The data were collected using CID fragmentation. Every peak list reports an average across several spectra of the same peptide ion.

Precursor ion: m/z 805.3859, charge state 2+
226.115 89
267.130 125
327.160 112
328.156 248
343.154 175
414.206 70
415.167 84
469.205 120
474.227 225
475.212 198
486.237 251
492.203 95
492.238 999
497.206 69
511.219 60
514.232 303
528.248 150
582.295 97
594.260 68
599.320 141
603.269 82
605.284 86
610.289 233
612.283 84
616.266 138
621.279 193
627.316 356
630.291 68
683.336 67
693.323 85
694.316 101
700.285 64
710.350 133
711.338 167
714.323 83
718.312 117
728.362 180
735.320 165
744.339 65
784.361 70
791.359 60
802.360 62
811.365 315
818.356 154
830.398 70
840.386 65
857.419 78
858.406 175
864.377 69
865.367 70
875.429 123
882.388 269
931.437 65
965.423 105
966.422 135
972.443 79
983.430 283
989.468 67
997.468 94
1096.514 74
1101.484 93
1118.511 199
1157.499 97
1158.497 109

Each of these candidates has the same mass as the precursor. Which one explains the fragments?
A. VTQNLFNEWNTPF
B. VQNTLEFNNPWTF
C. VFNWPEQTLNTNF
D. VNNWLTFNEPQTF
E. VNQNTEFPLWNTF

VNNWLTFNEPQTF, labeled D.

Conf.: near certain, 98%
Fragment ions: y4+ (492.238), b5+ (627.316), b4+ (514.232), y8+ (983.430), y7+ (882.388), a4+ (486.237), b3+ (328.156), b5-NH3+ (610.289), y4-H2O+ (474.227), b9+ (1118.511), y4-NH3+ (475.212), y5+ (621.279), b6+ (728.362), b7-NH3+ (858.406), b6-NH3+ (711.338), y6+ (735.320), internal-NNWL (528.248), a5+ (599.320), b6-H2O+ (710.350), y2+ (267.130), b7+ (875.429), internal-PQT (327.160), y8-H2O+ (965.423), internal-TFNE (492.203), b9-NH3+ (1101.484), internal-PQ (226.115), internal-NNW (415.167), y5-H2O+ (603.269), b8-NH3+ (972.443), b7-H2O+ (857.419), y9+ (1096.514), internal-NWL (414.206), y7-NH3+ (865.367), b4-NH3+ (497.206), y7-H2O+ (864.377), b8+ (989.468)